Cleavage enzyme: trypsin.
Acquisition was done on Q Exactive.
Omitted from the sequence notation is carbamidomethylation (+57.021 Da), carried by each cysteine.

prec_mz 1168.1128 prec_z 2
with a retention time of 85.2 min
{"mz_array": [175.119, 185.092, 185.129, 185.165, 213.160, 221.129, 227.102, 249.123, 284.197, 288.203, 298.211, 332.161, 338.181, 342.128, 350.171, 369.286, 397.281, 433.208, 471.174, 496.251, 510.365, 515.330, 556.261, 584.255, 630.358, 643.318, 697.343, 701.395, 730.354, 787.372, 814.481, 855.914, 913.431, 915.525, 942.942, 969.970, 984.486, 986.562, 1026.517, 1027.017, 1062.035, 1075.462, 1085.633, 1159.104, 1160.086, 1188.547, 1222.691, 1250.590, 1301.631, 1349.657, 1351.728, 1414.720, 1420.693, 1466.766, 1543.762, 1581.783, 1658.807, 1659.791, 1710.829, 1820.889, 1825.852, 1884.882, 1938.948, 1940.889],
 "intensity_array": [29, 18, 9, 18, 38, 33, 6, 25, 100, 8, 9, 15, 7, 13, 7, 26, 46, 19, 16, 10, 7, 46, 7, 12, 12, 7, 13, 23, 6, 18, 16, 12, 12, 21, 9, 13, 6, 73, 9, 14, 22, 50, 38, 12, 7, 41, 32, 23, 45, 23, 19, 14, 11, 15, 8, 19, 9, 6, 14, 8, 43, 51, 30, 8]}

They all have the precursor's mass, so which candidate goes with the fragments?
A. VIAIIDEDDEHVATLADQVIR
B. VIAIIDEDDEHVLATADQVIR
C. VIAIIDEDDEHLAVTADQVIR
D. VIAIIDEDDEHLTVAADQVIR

A fits best.

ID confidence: 99%
Fragment annotation: y1 (175.12), internal-IA (185.13), a2 (185.17), b2 (213.16), b3 (284.20), y2 (288.20), internal-IAI (298.21), a4 (369.29), b4 (397.28), b5 (510.37), y4 (515.33), y5 (630.36), y6 (701.40), y7 (814.48), y15(2+) (855.91), y16(2+) (913.43), y8 (915.53), y17(2+) (969.97), b9 (984.49), y9 (986.56), y18(2+) (1026.52), y18(2+) 13C (1027.02), y19(2+) (1062.04), y10 (1085.63), parent-H2O(2+) (1159.10), y11 (1222.69), b11 (1250.59), b12 (1349.66), y12 (1351.73), b13 (1420.69), y13 (1466.77), y14 (1581.78), y15 (1710.83), b17 (1820.89), y16 (1825.85), y17 (1938.95)
Likely co-fragmented peptide: TFTTPEDEILLCQGSFSAYR, 2+, precursor 1168.05. Ions: b2 (249.12), y2 (338.18), b3 (350.17), y4 (496.25), y5 (643.32), y6 (730.35), y7 (787.37), y9 (1075.46), y10 (1188.55), y11 (1301.63), y12 (1414.72), y13 (1543.76), y16 (1884.88)